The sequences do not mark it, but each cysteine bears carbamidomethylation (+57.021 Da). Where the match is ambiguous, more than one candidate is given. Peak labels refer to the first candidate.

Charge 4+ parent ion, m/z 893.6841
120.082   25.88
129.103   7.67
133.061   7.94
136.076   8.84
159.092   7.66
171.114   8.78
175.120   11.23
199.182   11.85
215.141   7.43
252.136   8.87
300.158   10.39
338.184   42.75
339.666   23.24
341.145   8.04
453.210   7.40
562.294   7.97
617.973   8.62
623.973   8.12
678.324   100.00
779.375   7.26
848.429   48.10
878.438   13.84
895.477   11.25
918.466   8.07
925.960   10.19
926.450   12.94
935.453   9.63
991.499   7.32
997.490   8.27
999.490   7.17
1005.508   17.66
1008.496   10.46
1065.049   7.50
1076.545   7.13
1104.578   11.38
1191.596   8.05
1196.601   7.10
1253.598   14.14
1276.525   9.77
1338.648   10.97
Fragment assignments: none
Suggested sequence: none found

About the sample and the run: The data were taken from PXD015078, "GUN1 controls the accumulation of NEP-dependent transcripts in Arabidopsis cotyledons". Species of origin: Arabidopsis thaliana. The digesting enzyme was trypsin. The peptides were measured on Q Exactive.